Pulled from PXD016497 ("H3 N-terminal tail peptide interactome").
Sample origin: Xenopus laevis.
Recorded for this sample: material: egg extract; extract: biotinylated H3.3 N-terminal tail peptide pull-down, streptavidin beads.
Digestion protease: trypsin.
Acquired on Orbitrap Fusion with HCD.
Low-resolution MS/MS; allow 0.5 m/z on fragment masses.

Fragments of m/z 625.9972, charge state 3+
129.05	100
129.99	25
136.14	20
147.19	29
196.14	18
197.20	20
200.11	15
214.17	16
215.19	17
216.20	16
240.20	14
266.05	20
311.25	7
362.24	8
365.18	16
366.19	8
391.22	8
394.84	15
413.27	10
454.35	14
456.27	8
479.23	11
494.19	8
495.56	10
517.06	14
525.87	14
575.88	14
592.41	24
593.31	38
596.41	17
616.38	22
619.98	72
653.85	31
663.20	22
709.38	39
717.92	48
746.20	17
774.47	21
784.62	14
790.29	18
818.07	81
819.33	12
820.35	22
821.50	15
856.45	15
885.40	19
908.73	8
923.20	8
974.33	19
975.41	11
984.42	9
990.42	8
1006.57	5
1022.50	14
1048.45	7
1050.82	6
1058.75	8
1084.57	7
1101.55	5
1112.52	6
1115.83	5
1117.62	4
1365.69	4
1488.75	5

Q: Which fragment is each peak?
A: y1 +K at 147.19; y3 +SK at 362.24; y7 at 746.20; y9++ +SR at 495.56; y11++ +DS at 596.41; y12++ +D at 653.85; y13++ +Q at 717.92; y14++ +L at 774.47; y15++ +S at 818.07; b9 at 974.33; y1-H2O at 129.05; y8-NH3 at 885.40; b3-H2O at 311.25; b10-H2O at 1112.52; b16-H2O++ at 856.45; a2 at 214.17; prec-H2O+++ at 619.98; b9 isotope at 975.41

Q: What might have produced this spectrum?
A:
- QLSLQDDSSRLDGVSKK | 0.99

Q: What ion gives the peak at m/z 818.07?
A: The peak at m/z 818.07 is assigned to y15++, which represents the last 15 residues (SLQDDSSRLDGVSKK), charge 2+.

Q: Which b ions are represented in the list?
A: b9.

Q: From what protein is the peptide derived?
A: MGC83295 protein (nup205.S, Q642R6), residues 1729 to 1745 (other genes whose proteins hold it: 1).